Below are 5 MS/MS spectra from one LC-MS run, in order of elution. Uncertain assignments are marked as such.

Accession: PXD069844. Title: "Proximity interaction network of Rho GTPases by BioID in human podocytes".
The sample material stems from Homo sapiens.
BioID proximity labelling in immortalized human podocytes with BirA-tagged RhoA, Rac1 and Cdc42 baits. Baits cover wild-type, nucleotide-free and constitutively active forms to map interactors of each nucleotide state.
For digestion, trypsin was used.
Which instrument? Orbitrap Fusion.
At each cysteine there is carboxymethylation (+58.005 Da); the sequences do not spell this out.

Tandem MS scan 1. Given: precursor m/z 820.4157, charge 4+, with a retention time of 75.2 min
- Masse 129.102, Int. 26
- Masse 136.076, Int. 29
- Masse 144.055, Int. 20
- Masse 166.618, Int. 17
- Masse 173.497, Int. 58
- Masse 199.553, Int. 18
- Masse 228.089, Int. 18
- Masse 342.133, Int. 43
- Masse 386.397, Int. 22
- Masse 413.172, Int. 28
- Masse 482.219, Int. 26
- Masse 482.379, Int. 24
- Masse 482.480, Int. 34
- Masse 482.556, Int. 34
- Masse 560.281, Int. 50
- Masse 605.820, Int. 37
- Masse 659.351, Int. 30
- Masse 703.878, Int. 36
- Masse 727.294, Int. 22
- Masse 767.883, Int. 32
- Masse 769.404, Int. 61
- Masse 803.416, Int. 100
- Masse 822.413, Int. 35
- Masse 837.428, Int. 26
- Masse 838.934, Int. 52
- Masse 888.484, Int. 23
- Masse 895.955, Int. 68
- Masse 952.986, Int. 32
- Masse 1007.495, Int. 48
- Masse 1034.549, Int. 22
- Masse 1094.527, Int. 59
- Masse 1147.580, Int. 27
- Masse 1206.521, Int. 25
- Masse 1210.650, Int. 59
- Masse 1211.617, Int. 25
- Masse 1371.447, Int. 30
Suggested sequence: KIYQNIQDGSLDLNAAESGVQHKPSAPQGGR [0.90]
Ions assigned:
| m/z | ion |
|---|---|
| 136.076 | immonium Y |
| 767.883 | y15^2 |
| 769.404 | y8 |
| 803.416 | y16^2 |
| 837.428 | b15^2 |
| 838.934 | y17^2 |
| 888.484 | b7 |
| 895.955 | y18^2 |
| 1034.549 | y10 |
| 1147.580 | b10 |

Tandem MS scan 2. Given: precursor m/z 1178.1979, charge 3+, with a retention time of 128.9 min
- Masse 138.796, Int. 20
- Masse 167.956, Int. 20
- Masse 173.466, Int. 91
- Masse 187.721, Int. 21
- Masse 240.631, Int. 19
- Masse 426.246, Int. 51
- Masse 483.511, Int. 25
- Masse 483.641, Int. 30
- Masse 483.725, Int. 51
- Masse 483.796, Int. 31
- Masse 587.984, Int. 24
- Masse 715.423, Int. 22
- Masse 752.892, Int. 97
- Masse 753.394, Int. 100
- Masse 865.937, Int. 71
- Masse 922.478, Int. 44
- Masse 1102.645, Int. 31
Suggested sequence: VDSDDQWGEYSCVFLPEPM(+15.99)GTANIQLHGPPR [0.60]
Ions assigned:
| m/z | ion |
|---|---|
| 426.246 | y4 |
| 752.892 | y14^2 |
| 753.394 | y14^2+i |
| 865.937 | y16^2 |
| 922.478 | y17^2 |

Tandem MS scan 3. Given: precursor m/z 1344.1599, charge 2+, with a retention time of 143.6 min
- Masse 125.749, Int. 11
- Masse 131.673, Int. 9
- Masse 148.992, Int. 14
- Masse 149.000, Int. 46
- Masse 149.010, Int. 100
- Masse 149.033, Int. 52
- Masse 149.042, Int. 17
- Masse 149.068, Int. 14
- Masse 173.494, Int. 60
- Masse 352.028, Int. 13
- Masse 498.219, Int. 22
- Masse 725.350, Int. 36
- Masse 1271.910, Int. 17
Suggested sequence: (-17.03)-QTVADQVLVGSYCVFSNQGGLVHPK [0.60]
Ions assigned:
| m/z | ion |
|---|---|
| 498.219 | b5 |
| 725.350 | b7 |

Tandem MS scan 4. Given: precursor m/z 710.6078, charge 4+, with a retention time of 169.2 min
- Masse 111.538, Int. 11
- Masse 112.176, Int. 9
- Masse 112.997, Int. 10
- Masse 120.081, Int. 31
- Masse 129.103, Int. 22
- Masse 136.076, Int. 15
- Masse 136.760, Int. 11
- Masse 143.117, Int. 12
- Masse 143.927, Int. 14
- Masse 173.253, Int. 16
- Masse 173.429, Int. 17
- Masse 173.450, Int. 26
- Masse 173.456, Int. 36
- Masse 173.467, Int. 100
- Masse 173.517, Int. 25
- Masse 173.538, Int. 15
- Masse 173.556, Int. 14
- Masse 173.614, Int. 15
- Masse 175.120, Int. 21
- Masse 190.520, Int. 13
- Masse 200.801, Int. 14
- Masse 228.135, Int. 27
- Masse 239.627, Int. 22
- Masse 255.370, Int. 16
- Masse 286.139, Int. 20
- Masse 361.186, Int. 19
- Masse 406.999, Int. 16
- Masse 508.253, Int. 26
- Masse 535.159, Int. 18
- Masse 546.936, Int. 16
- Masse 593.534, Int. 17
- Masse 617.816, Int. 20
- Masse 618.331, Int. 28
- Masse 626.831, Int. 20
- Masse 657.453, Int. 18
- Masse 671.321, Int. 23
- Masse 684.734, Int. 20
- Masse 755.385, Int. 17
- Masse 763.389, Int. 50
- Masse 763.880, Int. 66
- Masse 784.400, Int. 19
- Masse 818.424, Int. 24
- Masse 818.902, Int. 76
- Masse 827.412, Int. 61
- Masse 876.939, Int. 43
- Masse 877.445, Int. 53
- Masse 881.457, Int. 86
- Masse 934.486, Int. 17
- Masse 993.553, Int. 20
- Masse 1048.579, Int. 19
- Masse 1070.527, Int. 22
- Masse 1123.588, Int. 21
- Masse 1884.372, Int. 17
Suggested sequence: GDLENAFLNLVQCIQNKPLYFADR [0.90]
Ions assigned:
| m/z | ion |
|---|---|
| 120.081 | immonium F |
| 136.076 | immonium Y |
| 175.120 | y1 |
| 286.139 | b3 |
| 361.186 | y3 |
| 508.253 | y4 |
| 617.816 | y10-17^2 |
| 671.321 | y5 |
| 763.389 | y12^2 |
| 784.400 | y6 |
| 818.902 | y13-17^2 |
| 827.412 | y13^2 |
| 876.939 | y14^2 |
| 877.445 | y14^2+i |
| 881.457 | y7 |
| 1070.527 | b10-17 |
| 1123.588 | y9 |

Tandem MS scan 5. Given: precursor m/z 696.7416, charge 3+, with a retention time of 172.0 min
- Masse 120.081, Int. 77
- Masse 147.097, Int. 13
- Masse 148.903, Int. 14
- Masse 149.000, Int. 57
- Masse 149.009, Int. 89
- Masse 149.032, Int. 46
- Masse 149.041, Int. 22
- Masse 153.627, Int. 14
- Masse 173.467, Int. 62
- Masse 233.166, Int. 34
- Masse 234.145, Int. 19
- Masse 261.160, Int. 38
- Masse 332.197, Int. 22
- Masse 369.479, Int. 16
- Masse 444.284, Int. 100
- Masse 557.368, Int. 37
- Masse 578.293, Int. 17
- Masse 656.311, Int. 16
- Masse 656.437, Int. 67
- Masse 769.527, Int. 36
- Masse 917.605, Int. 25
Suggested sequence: FLAVIVEASGGGAFLVLPLSK [0.90]
Ions assigned:
| m/z | ion |
|---|---|
| 120.081 | immonium F |
| 233.166 | a2 |
| 234.145 | y2 |
| 261.160 | b2 |
| 332.197 | b3 |
| 444.284 | y4 |
| 557.368 | y5 |
| 656.437 | y6 |
| 769.527 | y7 |